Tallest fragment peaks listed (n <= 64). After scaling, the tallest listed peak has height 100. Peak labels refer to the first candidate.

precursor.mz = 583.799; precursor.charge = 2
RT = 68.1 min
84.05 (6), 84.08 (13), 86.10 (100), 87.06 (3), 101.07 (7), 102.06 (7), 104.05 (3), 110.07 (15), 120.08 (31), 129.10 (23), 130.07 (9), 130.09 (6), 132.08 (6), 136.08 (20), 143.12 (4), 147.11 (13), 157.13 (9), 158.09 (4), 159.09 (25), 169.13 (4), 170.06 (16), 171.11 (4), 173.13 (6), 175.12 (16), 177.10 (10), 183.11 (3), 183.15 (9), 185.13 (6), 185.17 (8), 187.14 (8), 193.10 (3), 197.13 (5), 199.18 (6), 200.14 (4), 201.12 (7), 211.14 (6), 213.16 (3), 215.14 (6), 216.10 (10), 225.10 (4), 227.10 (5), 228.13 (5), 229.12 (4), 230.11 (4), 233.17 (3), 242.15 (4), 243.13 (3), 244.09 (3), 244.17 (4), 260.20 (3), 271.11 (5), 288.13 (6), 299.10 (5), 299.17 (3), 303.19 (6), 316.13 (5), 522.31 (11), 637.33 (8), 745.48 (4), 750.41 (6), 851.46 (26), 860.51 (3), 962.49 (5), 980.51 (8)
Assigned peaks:
86.10  imm L/I
120.08  imm F
851.46  y7
159.09  imm W
175.12  y1
522.31  y4
187.14  int(TL-CO)
980.51  y8
637.33  y5
201.12  int(SL)
102.06  imm E
215.14  int(TL)
84.05  imm E-H2O
173.13  int(SL-CO)
750.41  y6
288.13  a2
962.49  y8-H2O
316.13  b2
197.13  int(TL-H2O)
158.09  y1-NH3
229.12  int(LD)
183.11  int(SL-H2O)
Plausible peptides: {"WETLDSLFR": "high"}
Molecular formula: C54H79N13O16 | Monoisotopic mass: 1165.5768 Da | Share of listed intensity explained: 52% | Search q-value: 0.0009 | Neutral mass: 1165.583 Da | Residues the ladder does not order: S6-F8

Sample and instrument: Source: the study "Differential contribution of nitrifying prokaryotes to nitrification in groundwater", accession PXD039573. Recorded for this sample: material: groundwater filter biomass (0.2 µm); setting: karstic carbonate rock aquifer groundwater; extract: phenol-chloroform protein extract, in-gel tryptic digest. The sample was digested using trypsin. Instrument: Q Exactive HF, HCD.